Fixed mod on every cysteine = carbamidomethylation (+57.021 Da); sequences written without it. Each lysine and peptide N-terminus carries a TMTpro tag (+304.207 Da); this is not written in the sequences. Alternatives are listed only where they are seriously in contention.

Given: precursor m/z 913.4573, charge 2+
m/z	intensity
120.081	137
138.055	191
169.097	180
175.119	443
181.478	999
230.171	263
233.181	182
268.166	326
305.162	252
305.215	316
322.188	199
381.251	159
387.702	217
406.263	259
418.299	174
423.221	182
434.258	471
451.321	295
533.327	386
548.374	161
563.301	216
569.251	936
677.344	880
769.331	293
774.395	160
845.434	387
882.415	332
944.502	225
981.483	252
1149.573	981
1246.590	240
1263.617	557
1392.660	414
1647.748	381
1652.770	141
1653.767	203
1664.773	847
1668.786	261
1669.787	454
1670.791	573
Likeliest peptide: EENPAVLAESCFR [firm]
Calculated mass: 1824.9001 Da | Error: -0.0 ppm | Cleavages seen: 10 of 12 | Protein: Protein EFR3 homolog A (Efr3a, Q8BG67) | Organism: Mus musculus | Precursor neutral mass: 1824.900 Da | Residues the ladder does not order: A8-E9, S10-C11
Peak annotations: imm. F at 120.081, int. PA at 169.097, y1 at 175.119, int. PAV at 268.166, y2-NH3 at 305.162, whole tag at 305.215, y2 at 322.188, int. PAVL at 381.251, a1 at 406.263, b1 at 434.258, b2 at 563.301, y4 at 569.251, b3 at 677.344, y6 at 769.331, b4 at 774.395, b5 at 845.434, y7 at 882.415, b6 at 944.502, y8 at 981.483, y10 at 1149.573, y11-NH3 at 1246.590, y11 at 1263.617, y12 at 1392.660

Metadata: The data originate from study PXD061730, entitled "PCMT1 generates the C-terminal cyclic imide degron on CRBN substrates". Species in the dataset: Homo sapiens and Mus musculus. Conditions of this sample: run type: fraction series; material: hippocampus; tmt channels: wild type and Crbn knockout mice (4 each); fraction: 14. Proteins were cut into peptides with trypsin. Instrument used: Orbitrap Eclipse. Fragmentation used: HCD.